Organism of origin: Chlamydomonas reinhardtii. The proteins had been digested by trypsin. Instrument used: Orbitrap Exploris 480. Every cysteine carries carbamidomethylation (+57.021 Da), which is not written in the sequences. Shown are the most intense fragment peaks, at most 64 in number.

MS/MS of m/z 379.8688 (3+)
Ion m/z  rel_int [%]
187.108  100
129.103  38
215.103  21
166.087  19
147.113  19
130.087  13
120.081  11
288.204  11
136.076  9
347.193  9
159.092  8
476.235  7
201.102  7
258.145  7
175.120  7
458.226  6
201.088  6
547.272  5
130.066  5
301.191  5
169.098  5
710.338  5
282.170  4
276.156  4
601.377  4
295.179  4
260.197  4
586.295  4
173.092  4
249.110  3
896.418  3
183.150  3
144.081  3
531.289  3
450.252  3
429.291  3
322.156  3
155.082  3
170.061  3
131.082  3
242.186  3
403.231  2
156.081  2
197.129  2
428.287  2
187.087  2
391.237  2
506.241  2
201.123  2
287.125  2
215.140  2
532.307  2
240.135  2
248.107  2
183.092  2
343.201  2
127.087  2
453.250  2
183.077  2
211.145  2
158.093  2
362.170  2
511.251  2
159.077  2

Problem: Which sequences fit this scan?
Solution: LKWYAEAEK
Conf.: firm

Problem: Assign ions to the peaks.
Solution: 129.10 -> y1-H2O; 147.11 -> y1; 130.09 -> y1-NH3; 136.08 -> imm. Y; 347.19 -> y3; 159.09 -> imm. W; 476.24 -> y4; 258.15 -> y2-H2O; 458.23 -> y4-H2O; 547.27 -> y5; 130.07 -> y2-NH3^2+; 710.34 -> y6; 276.16 -> y2; 896.42 -> y7; 242.19 -> b2

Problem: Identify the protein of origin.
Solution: Chlorophyll a-b binding protein, chloroplastic (Q8S567), residues 63 to 71 (not unique: other genes encoding it, 1).